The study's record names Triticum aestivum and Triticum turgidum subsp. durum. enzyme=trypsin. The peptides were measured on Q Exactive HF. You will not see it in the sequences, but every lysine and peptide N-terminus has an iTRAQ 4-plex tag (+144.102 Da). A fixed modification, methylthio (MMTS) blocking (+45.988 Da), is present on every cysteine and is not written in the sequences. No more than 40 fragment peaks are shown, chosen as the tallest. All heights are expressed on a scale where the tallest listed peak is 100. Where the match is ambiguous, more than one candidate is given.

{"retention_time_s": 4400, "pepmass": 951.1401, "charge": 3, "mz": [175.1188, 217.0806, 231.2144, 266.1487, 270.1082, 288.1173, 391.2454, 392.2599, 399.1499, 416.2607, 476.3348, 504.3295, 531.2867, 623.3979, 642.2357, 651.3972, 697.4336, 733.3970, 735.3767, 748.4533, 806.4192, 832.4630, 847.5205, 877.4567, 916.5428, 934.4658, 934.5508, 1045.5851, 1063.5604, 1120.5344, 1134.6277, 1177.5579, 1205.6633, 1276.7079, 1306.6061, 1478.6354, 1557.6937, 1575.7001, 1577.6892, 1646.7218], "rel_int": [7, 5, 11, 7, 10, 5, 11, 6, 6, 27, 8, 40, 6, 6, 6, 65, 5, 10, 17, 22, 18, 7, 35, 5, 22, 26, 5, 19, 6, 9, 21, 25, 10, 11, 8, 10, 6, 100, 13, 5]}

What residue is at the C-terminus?
The residue is arginine (R).

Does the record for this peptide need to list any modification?
No, there is none to report.

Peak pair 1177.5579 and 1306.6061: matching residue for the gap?
Delta = 129.0482; match: glutamate (E) (residue mass 129.0426).

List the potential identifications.
VFIFPVSEAAAPGDEGGEGAAGFDAGLR, 0.99

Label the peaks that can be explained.
175.12 = y1 | 416.26 = y4 | 531.29 = y5 | 266.15 = y5^2+ | 735.38 = y7 | 806.42 = y8 | 877.46 = y9 | 934.47 = y10 | 1120.53 = y12 | 1177.56 = y13 | 1306.61 = y14 | 1478.64 = y16 | 1575.70 = y17 | 1646.72 = y18 | 391.25 = b2 | 504.33 = b3 | 651.40 = b4 | 748.45 = b5 | 847.52 = b6 | 934.55 = b7 | 1134.63 = b9 | 1205.66 = b10 | 1276.71 = b11 | 1557.69 = y17-H2O | 916.54 = b7-H2O | 1045.59 = b8-H2O | 476.33 = a3 | 623.40 = a4 | 217.08 = int. SE | 270.11 = int. PGD | 288.12 = int. SEA | 399.15 = int. PGDE

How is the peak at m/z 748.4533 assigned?
You are looking at b5 at m/z 748.4533, which corresponds to the first 5 residues (VFIFP), charge 1+.

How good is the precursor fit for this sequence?
Calculated m/z 951.1388 implies an error of +1.3 ppm.

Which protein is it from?
Protein kinase domain-containing protein (TRITD_7Bv1G216880, A0A9R1ACL7, Triticum turgidum), residues 117 to 144; the same sequence is also encoded elsewhere (other genes: 1).

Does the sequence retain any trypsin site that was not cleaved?
Missed sites: 0.